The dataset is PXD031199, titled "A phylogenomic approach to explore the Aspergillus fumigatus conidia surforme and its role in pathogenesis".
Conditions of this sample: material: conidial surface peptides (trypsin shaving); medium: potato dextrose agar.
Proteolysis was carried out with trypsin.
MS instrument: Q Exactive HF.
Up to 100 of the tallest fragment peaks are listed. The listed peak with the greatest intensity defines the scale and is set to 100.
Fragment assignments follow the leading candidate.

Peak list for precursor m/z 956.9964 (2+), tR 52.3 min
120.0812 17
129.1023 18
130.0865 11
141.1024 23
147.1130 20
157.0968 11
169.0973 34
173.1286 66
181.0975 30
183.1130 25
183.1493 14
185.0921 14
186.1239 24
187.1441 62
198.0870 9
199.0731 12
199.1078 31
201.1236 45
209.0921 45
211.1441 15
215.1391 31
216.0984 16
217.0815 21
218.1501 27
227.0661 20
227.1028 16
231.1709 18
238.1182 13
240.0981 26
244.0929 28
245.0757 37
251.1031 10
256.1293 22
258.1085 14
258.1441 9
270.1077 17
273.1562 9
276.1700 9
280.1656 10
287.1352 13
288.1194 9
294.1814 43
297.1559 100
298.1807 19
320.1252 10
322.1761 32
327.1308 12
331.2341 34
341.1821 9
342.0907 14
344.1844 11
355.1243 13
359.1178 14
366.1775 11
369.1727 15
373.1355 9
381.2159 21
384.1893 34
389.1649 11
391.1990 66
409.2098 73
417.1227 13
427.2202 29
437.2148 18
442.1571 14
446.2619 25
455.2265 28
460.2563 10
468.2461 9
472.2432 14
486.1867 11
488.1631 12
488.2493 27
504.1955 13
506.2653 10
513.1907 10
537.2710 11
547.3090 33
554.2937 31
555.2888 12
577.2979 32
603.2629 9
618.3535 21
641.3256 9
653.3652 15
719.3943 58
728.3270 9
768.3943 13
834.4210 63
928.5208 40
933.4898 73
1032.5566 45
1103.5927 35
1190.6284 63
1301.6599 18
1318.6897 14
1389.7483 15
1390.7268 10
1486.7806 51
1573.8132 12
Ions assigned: {"147.1130": "y1", "218.1501": "y2", "331.2341": "y3", "446.2619": "y4", "547.3090": "y5", "719.3943": "y7", "834.4210": "y8", "933.4898": "y9", "1032.5566": "y10", "1103.5927": "y11", "1190.6284": "y12", "1318.6897": "y13", "1486.7806": "y15", "1573.8132": "y16", "227.1028": "b2", "427.2202": "b4", "129.1023": "y1-H2O", "130.0865": "y1-NH3", "201.1236": "y2-NH3", "1301.6599": "y13-NH3", "209.0921": "b2-H2O", "322.1761": "b3-H2O", "409.2098": "b4-H2O", "506.2653": "b5-H2O", "577.2979": "b6-H2O", "199.1078": "a2", "238.1182": "int SPA-H2O", "256.1293": "int SPA", "258.1441": "int SAV", "270.1077": "int DTA-H2O", "287.1352": "int AQS", "288.1194": "int DTA", "297.1559": "int PAQ", "384.1893": "int SPAQ", "389.1649": "int DTAT", "455.2265": "int PAQSA", "554.2937": "int PAQSAV"}
Putative peptide: EPLSPAQSAVVDTATDLAK
Reliability: firm
Mods: none | Chemical formula: C82H137N21O31 | Theoretical neutral mass: 1911.9789 Da | Cleavages seen: 15 of 18 | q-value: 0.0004 | Protein: Uncharacterized protein (IFM60648_06953, A0ABQ1AM06) | Position in protein: 51-69 | Cleavage: one end was not made by the enzyme | Order not shown by the fragments: E1-P2, P5-A6, T13-A14